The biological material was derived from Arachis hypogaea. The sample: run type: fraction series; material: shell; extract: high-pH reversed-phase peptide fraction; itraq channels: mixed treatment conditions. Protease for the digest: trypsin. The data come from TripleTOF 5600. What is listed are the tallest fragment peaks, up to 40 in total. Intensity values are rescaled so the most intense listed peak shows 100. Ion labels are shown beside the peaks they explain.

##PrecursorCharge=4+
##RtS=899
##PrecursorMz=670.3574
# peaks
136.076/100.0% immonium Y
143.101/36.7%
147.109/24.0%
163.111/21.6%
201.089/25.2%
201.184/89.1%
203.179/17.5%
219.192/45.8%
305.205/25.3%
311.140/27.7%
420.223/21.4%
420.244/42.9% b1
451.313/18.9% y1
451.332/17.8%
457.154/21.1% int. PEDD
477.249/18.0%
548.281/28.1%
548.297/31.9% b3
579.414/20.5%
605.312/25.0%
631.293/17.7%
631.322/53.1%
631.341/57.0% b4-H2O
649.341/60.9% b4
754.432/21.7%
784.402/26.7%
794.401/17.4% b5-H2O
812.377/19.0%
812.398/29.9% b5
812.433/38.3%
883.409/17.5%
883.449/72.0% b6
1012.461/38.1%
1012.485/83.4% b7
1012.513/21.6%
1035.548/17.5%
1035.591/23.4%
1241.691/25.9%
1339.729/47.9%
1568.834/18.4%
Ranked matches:
  (itraq8)-DGATYAEVVEPEDDK(itraq8)K(itraq8)	90%
Formula: C96[13C]21H188N27[15N]3O40 | Theoretical neutral mass: 2677.4215 Da | Mass error: -7.8 ppm | Explained intensity: 39% | Bonds covered: 7 of 15 | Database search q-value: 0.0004 | Residues the ladder does not order: G2-A3, V8-K15